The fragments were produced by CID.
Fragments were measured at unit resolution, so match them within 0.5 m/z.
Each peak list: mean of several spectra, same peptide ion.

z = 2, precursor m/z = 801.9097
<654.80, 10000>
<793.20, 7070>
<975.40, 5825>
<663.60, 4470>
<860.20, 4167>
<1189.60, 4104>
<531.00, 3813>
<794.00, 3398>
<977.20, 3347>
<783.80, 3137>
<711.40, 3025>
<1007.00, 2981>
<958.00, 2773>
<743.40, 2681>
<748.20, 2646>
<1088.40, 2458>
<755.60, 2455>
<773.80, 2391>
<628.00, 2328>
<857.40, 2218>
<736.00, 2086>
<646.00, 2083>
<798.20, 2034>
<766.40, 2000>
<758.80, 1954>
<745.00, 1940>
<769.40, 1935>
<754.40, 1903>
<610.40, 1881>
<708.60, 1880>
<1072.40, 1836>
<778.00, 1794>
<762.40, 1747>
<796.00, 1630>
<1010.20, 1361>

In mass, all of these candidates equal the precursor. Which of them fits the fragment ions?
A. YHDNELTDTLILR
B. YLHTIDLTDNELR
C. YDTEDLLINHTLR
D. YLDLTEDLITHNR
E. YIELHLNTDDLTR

The answer is YLHTIDLTDNELR, option B. The matched b and y ions number 0 for A, 11 for B, 0 for C, 1 for D and 2 for E.

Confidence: very high
Ions assigned: 531.00: y4 | 628.00: b5 or y5-H2O | 646.00: y5 | 663.60: y11^2 | 743.40: b6 | 793.20: precursor-H2O^2 | 860.20: y7 | 975.40: y8 | 1072.40: b9 | 1088.40: y9 | 1189.60: y10